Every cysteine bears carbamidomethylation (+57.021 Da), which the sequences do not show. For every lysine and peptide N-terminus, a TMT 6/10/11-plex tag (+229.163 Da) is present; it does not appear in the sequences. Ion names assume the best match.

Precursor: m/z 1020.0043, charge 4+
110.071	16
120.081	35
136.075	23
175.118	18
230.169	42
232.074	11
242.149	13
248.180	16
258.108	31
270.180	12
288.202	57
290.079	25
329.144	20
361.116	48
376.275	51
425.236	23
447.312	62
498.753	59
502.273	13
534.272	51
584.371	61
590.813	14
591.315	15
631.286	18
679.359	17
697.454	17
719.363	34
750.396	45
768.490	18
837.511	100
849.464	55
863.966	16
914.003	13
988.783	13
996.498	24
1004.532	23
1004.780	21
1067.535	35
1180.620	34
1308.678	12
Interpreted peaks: {"H immonium": 110.071, "F immonium": 120.081, "Y immonium": 136.075, "cleaved tag": 230.169, "internal AC": 232.074, "internal LQ": 242.149, "internal QE": 258.108, "internal LVG": 270.180, "internal CE": 290.079, "internal QEA": 329.144, "internal EAC": 361.116, "y1": 376.275, "y2": 447.312, "y3": 584.371, "b4": 679.359, "y4": 697.454, "b5": 750.396, "y5": 768.490, "b6": 849.464, "b7": 996.498, "b8": 1067.535, "b9": 1180.620, "b10": 1308.678}
Peptide call: FQSSAVM[+15.9949]ALQEACESYLVGLFEDTNLCAIHAK 90%
PTMs: oxidation on M7 | Calculated monoisotopic mass: 4076.0099 Da | Mass error: -5.3 ppm | Share of listed intensity explained: 58% | From protein: Histone H3 (H3f4, A0A8I4SYN6) | Position in protein: 85-116 | Species: Mus musculus | Neutral mass: 4075.988 Da | Residues the ladder does not order: F1-S4, E11-C27

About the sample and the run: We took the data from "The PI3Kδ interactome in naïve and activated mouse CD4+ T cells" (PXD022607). The sample originates from Mus musculus. Proteolysis was carried out with trypsin. MS instrument: Q Exactive Plus | fragmentation: HCD.